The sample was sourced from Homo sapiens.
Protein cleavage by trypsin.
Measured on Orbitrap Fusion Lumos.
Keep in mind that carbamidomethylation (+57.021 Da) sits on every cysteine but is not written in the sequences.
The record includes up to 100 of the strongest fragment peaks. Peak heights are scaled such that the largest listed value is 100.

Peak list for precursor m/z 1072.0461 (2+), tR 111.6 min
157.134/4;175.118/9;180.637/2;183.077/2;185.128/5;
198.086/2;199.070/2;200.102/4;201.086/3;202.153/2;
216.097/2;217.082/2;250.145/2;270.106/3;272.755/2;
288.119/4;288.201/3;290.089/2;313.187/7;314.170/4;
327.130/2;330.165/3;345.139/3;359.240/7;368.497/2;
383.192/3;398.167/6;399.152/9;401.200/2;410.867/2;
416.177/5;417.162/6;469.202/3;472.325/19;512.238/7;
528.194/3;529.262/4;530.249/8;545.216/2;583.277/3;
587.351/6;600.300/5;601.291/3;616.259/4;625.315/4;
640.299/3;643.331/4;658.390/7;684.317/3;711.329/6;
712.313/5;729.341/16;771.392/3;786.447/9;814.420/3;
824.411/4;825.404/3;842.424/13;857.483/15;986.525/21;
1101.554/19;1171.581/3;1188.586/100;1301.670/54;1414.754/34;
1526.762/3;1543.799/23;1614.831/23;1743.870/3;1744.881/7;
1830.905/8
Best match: IAQSEAELISDEAQADLALR (confidence 99%)
Modified residues: none; Formula: C90H151N25O35; Monoisotopic mass: 2142.0804 Da; Precursor error: -1.3 ppm; Share of listed intensity explained: 86%; Source protein: Unconventional myosin-VI (MYO6, Q9UM54); Species: Homo sapiens; Observed mass: 2142.078 Da; Order taken from the database: I1-A2
Fragment matches: 157.134 a2, 175.118 y1, 183.077 int(EA-H2O), 185.128 b2, 198.086 int(QS-H2O), 199.070 int(SE-H2O), 200.102 int(AQ), 201.086 int(EA), 216.097 int(QS), 217.082 int(SE), 288.119 int(SEA), 288.201 y2, 313.187 b3, 314.170 int(AEL), 327.130 int(QSE-H2O), 345.139 int(QSE), 359.240 y3, 383.192 b4-NH3, 416.177 int(AQSE), 417.162 int(SEAE), 472.325 y4, 512.238 b5-NH3, 529.262 b5, 583.277 b6-NH3, 587.351 y5, 600.300 b6, 658.390 y6, 711.329 b7-H2O, 712.313 b7-NH3, 729.341 b7, 786.447 y7, 824.411 b8-H2O, 825.404 b8-NH3, 842.424 b8, 857.483 y8, 986.525 y9, 1101.554 y10, 1188.586 y11, 1301.670 y12, 1414.754 y13, 1526.762 y14-NH3, 1543.799 y14, 1614.831 y15, 1743.870 y16, 1744.881 y16 isotope, 1830.905 y17